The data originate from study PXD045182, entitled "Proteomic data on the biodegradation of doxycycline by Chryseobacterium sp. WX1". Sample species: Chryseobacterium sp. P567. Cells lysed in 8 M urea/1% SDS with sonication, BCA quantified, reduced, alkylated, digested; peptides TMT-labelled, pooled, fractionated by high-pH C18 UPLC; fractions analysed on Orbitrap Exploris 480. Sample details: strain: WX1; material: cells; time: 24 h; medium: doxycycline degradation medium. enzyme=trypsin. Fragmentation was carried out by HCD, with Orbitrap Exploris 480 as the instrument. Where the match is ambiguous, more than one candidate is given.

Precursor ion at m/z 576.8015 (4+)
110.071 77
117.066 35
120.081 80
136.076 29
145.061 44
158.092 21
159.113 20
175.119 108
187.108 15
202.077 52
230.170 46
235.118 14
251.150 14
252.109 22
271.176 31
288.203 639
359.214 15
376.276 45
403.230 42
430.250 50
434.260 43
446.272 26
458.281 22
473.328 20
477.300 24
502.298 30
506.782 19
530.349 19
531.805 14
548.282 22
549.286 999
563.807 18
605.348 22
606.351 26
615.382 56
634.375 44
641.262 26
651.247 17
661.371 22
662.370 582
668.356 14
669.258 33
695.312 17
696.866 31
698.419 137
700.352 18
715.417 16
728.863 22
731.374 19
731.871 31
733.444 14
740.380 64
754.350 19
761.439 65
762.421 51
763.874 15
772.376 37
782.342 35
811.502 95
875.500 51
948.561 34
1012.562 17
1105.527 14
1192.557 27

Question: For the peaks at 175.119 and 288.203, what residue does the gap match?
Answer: The gap comes to 113.084. The residue that fits is leucine or isoleucine (L/I), residue mass 113.084.

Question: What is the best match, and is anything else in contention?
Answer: [TMT6plex]-GFDIVSGGTDNHLM[Oxidation]LVDLR (99%)

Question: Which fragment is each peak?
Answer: 549.286 = b3 | 288.203 = y2 | 662.370 = b4 | 698.419 = y6-CH4SO | 175.119 = y1 | 811.502 = y7-CH4SO | 120.081 = Imm-F | 110.071 = Imm-H | 761.439 = b5 | 740.380 = y14-CH4SO²⁺ | 615.382 = y5 | 875.500 = y7 | 762.421 = y6 | 230.170 = whole tag | 634.375 = a4 | 145.061 = internal SG | 434.260 = b2 | 403.230 = y3 | 772.376 = y14²⁺ | 117.066 = internal SG-CO | 948.561 = y8-CH4SO | 271.176 = y2-NH3 | 696.866 = y13-CH4SO²⁺ | 502.298 = y4 | 252.109 = internal NH | 548.282 = y15³⁺ | 728.863 = y13²⁺ | 158.092 = y1-NH3 | 159.113 = internal VS-CO | 506.782 = y8²⁺ | 700.352 = y12²⁺ | 563.807 = y9²⁺ | 1012.562 = y8 | 187.108 = internal VS | 251.150 = internal HL | 668.356 = y12-CH4SO²⁺ | 733.444 = a5 | 531.805 = y9-CH4SO²⁺

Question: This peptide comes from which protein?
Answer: Serine hydroxymethyltransferase (glyA, A0AAD0YTT6, Chryseobacterium indologenes), residues 309 to 327; number of other genes with the same peptide: 1.

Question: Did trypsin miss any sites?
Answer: Count: 0.

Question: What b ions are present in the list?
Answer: b2, b3, b4 and b5.

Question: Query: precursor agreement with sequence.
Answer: Calc. m/z 576.8018, error -0.6 ppm.